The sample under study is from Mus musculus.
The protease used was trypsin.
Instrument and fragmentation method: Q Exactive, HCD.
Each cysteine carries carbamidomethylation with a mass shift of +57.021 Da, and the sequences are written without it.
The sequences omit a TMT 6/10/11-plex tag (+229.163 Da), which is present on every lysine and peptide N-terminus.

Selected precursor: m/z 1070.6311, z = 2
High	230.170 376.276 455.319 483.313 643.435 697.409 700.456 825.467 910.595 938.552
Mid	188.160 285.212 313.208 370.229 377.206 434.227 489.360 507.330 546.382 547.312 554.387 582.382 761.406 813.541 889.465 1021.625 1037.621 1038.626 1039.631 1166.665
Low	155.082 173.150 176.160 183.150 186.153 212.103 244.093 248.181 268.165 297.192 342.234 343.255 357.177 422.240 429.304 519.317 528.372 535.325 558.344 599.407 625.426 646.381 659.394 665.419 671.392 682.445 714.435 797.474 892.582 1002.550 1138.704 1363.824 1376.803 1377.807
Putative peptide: M(ox)GLVDQLVEPLGPGIK [secure, 99%]
Chemical formula: C91[13C]8H168N20[15N]2O27S | Precursor error: +4.5 ppm | Share of listed intensity explained: 85% | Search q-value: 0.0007 | Source protein: Trifunctional enzyme subunit alpha, mitochondrial (Hadha, Q8BMS1) | Protein positions: 215-230 | Species: Mus musculus | Neutral mass: 2139.248 Da | Order not fixed by the main ion series: none
Fragment assignments: 230.170 -> cleaved tag | 376.276 -> y1 | 697.409 -> b5-CH4SO | 700.456 -> y5 | 910.595 -> y7 | 643.435 -> y4 | 483.313 -> b3-CH4SO | 825.467 -> b6-CH4SO | 938.552 -> b7-CH4SO | 1039.631 -> y8 | 1038.626 -> parent-CH4SO^2 | 582.382 -> b4-CH4SO | 370.229 -> b2-CH4SO | 1037.621 -> b8-CH4SO | 1166.665 -> b9-CH4SO | 489.360 -> y2 | 547.312 -> b3 | 1021.625 -> y8-H2O | 761.406 -> b5 | 377.206 -> b1 | 434.227 -> b2 | 889.465 -> b6 | 546.382 -> y3 | 813.541 -> y6 | 519.317 -> a3 | 646.381 -> b4 | 528.372 -> y3-H2O | 1002.550 -> b7 | 797.474 -> y13^2 | 1138.704 -> y9 | 268.165 -> internal PLG | 212.103 -> internal GPG | 155.082 -> internal GP | 244.093 -> internal DQ | 535.325 -> internal PLGPGI | 422.240 -> internal PLGPG | 625.426 -> y4-H2O | 357.177 -> internal DQL | 1377.807 -> b11-CH4SO 13C | 1376.803 -> b11-CH4SO